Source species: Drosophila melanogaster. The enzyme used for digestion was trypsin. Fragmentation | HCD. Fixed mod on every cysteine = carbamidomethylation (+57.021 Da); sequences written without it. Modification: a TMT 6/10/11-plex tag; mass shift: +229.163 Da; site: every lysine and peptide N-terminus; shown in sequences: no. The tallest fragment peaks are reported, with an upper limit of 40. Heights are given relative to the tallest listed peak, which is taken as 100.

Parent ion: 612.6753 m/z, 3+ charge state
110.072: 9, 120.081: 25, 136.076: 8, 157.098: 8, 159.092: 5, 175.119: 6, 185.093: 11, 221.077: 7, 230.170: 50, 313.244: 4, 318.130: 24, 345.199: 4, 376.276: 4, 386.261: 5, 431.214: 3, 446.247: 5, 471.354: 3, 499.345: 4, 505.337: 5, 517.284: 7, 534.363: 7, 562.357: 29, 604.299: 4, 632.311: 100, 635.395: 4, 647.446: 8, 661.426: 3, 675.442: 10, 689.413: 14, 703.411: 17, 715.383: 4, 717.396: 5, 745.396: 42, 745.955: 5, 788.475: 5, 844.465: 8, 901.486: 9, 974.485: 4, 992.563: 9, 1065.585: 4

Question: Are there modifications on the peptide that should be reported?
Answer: None.

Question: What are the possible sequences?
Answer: DTADLVGFKLPSD (prob. 0.99)

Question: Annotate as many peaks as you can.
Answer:
- 120.081: immonium F
- 157.098: internal-VG
- 185.093: internal-PS
- 221.077: y2
- 230.170: tag ion
- 318.130: y3
- 345.199: b1
- 431.214: y4
- 446.247: b2
- 471.354: internal-KL
- 505.337: internal-FK
- 517.284: b3
- 562.357: internal-GFK
- 632.311: b4
- 661.426: internal-VGFK
- 675.442: internal-GFKL
- 703.411: b9++
- 717.396: a5
- 745.396: b5
- 788.475: y5
- 844.465: b6
- 901.486: b7
- 992.563: y7

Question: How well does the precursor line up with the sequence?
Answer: The theoretical m/z is 612.6767, which gives an error of -2.3 ppm.

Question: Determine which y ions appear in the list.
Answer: y2, y3, y4, y5 and y7.

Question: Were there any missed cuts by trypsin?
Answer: 1 left uncut: after K9.